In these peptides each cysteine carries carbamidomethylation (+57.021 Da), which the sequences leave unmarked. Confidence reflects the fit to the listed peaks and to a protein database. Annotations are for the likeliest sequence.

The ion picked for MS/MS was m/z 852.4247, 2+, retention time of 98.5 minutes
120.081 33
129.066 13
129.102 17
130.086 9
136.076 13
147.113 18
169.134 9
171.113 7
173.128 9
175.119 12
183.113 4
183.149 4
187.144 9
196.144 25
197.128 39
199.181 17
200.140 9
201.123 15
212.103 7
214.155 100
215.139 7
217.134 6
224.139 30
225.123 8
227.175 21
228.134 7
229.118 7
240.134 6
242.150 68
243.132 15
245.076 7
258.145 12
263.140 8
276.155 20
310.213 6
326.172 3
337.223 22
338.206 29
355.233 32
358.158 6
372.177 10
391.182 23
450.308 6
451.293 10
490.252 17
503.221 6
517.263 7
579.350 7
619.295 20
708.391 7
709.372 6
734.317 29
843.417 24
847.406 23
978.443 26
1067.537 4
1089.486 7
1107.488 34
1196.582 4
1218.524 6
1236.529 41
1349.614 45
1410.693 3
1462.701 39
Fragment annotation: y1 = 147.113 | y2 = 276.155 | y3 = 391.182 | y4 = 490.252 | y5 = 619.295 | y6 = 734.317 | y7 = 847.406 | y8 = 978.443 | y9 = 1107.488 | y10 = 1236.529 | y11 = 1349.614 | y12 = 1462.701 | b2 = 242.150 | b3 = 355.233 | y1-18 = 129.102 | y1-17 = 130.086 | y2-18 = 258.145 | y9-18 = 1089.486 | y10-18 = 1218.524 | b2-18 = 224.139 | b2-17 = 225.123 | b3-18 = 337.223 | b3-17 = 338.206 | b4-18 = 450.308 | b4-17 = 451.293 | b5-18 = 579.350 | b6-18 = 708.391 | b6-17 = 709.372 | b9-18 = 1067.537 | b10-18 = 1196.582 | b12-18 = 1410.693 | a2 = 214.155 | p-18(2+) = 843.417 | internal II-28 = 199.181 | internal LD-28 = 201.123 | internal LE-28 = 215.139 | internal II = 227.175 | internal LD = 229.118 | internal LE = 243.132 | internal DE = 245.076 | internal LDE = 358.158 | internal LEE = 372.177
Sequence: QIILEEMLDEVDEK (0.99)
Modifications: none
Molecular formula: C73H122N16O28S
Precursor error: +0.8 ppm
Intensity explained: 78%
Bonds covered: 12 of 13
Precursor neutral mass: 1702.835 Da
Stretches of unproven order: Q1-I2

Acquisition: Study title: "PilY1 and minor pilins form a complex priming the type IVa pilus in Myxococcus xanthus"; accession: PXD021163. Material from Myxococcus xanthus DK 1622 was analysed. Sample conditions: strain: DK1622 derivative. Digestion: trypsin. For these measurements the instrument was Q Exactive.